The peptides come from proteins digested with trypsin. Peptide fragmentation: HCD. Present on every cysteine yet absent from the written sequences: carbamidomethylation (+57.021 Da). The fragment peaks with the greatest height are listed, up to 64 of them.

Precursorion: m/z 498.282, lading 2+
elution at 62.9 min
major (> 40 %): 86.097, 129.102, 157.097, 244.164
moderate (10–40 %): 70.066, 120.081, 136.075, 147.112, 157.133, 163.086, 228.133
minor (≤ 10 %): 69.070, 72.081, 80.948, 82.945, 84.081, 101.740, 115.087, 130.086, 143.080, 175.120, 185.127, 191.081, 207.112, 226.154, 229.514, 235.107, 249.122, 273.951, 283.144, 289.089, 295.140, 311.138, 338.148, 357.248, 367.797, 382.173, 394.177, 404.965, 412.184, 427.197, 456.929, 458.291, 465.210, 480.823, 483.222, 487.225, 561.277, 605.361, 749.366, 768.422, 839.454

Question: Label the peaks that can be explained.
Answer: 147.112 -> y_1; 244.164 -> y_2; 357.248 -> y_3; 458.291 -> y_4; 605.361 -> y_5; 768.422 -> y_6; 839.454 -> y_7; 157.097 -> b_1; 228.133 -> b_2; 130.086 -> y_1-NH3; 226.154 -> y_2-H2O; 129.102 -> a_1; 207.112 -> internal AY-CO; 235.107 -> internal AY; 249.122 -> internal FT; 283.144 -> internal YF-CO; 311.138 -> internal YF; 382.173 -> internal AYF; 394.177 -> internal YFT-H2O; 412.184 -> internal YFT; 483.222 -> internal AYFT; 70.066 -> imm(P); 84.081 -> imm(K-NH3); 86.097 -> imm(L/I); 120.081 -> imm(F); 136.075 -> imm(Y)

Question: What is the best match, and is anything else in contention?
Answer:
* [Carbamyl]-IAYFTLPK (prob. 99%)

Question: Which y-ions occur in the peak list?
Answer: y1, y2, y3, y4, y5, y6 and y7.

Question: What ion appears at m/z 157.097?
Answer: The signal at m/z 157.097 is annotated b_1: the first residue (I), charge 1+.